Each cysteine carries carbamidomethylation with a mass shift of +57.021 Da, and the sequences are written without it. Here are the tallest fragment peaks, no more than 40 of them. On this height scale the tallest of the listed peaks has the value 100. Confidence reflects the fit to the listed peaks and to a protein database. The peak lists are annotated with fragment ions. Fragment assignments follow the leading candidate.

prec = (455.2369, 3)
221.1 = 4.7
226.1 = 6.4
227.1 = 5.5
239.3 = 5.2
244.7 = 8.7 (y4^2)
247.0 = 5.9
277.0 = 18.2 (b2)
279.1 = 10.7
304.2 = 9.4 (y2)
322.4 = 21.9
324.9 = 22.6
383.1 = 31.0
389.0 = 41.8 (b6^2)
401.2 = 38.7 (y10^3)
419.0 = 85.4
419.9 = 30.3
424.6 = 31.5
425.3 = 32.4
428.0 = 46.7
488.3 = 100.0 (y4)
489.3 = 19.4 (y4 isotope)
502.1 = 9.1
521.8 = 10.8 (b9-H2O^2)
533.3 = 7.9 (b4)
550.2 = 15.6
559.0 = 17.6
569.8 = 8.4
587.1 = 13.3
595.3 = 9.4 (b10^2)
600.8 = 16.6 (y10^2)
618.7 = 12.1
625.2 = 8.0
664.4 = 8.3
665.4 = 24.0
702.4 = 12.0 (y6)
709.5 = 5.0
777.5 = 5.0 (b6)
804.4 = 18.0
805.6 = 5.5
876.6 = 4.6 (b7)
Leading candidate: (+26.02)-HIQKEDVPSER
Confidence: 80%
Alternative assignments: none found
Precursor neutral mass: 1362.689 Da

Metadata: Organism(s): Arabidopsis thaliana. The protease used was trypsin. The experiment used LTQ Orbitrap Velos as its mass spectrometer. Fragments were measured at unit resolution, so match them within 0.5 m/z.